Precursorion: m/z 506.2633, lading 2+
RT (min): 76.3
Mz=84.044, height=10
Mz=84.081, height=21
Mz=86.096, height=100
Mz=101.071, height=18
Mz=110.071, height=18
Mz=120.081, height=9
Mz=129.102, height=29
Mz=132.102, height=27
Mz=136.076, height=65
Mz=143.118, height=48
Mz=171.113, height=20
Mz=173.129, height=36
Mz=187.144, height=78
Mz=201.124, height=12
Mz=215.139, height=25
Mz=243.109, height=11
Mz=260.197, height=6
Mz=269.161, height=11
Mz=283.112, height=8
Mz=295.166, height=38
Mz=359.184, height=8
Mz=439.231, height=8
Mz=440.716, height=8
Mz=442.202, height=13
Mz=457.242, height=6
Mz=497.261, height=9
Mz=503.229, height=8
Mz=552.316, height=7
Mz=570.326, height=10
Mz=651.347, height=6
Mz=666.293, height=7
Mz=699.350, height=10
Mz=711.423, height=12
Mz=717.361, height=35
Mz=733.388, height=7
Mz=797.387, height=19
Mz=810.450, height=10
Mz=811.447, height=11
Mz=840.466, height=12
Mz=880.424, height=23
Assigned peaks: 84.044 -> imm Q-NH3 | 86.096 -> imm L/I | 101.071 -> imm Q | 132.102 -> y1 | 136.076 -> imm Y | 143.118 -> internal IG-CO | 171.113 -> internal IG | 187.144 -> a2 | 215.139 -> b2 | 243.109 -> internal GGQ | 295.166 -> y2 | 439.231 -> b5-H2O | 442.202 -> y3 | 457.242 -> b5 | 497.261 -> parent-H2O(2+) | 552.316 -> b6-H2O | 570.326 -> b6 | 699.350 -> b7-H2O | 717.361 -> b7 | 733.388 -> y7-CH4SO | 797.387 -> y7 | 880.424 -> b8
Hits:
  TIGGQIM[Oxidation]YL | 0.99
Modifications: oxidation on M7
Calculated mass: 1010.5107 Da
Error: +1.4 ppm
Measured neutral mass: 1010.512 Da

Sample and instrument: The specimen is from Homo sapiens. Experimental condition: run type: fraction series; strain: SK-N-MC expressing HLA-A*02:01; material: cells; health: Ewing sarcoma; treatment: interferon gamma; dose: 100 IU/mL; time: 24 h; extract: HLA class I peptides (bb7.2 immunoprecipitation); fraction: 7. No protease step here; the peptides were measured undigested. Instrument: Orbitrap Fusion, HCD.